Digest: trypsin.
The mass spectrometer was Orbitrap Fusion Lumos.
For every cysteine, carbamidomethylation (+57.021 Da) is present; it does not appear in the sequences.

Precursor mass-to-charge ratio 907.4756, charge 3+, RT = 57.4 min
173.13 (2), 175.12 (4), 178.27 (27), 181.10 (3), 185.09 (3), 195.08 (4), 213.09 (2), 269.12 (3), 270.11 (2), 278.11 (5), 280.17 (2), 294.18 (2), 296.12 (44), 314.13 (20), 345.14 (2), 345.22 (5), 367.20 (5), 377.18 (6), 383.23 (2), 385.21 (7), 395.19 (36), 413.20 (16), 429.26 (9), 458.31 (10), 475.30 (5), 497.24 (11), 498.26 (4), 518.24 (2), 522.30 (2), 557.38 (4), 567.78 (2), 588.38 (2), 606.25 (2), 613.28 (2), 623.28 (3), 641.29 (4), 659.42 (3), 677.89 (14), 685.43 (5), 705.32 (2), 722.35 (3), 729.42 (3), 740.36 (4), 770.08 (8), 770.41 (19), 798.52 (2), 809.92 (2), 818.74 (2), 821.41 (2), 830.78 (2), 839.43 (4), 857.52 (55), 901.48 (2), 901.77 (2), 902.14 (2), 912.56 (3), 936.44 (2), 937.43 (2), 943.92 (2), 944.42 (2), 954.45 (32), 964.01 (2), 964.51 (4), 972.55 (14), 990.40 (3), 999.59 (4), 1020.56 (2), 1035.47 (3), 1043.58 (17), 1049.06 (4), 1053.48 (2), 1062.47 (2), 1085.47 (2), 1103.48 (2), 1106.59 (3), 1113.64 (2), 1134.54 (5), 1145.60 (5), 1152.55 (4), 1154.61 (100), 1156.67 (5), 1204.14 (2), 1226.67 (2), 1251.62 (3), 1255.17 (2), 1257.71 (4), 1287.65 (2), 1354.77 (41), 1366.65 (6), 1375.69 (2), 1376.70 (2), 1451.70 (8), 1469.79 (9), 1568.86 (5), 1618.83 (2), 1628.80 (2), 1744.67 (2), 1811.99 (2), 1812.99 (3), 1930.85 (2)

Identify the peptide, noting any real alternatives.
#1 DPTVPNGLDGSVVDPTIADPTAITARK - 0.99

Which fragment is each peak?
mz,ion
475.30,y4
588.38,y5
659.42,y6
857.52,y8
429.26,y8^2+
972.55,y9
1043.58,y10
522.30,y10^2+
1156.67,y11
1257.71,y12
1354.77,y13
677.89,y13^2+
1469.79,y14
1568.86,y15
1811.99,y18
964.01,y19^2+
1020.56,y20^2+
1049.06,y21^2+
1154.61,y23^2+
1204.14,y24^2+
213.09,b2
314.13,b3
413.20,b4
1053.48,b11
1152.55,b12
1251.62,b13
1366.65,b14
1287.65,b26^2+
1145.60,y23-18^2+
195.08,b2-18
296.12,b3-18
395.19,b4-18
1035.47,b11-18
1134.54,b12-18
185.09,a2
385.21,a4
901.48,precursor-18^3+
269.12,int. PNG
383.23,int. PTIA
497.24,int. PNGLD
498.26,int. PTIAD
1812.99,y18 M+1

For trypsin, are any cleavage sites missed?
Total missed: 1 (after R26).

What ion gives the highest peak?
m/z 1154.61 is due to y23^2+, that is, the last 23 residues (PNGLDGSVVDPTIADPTAITARK), charge 2+.

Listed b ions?
b2, b3, b4, b11, b12, b13, b14 and b26.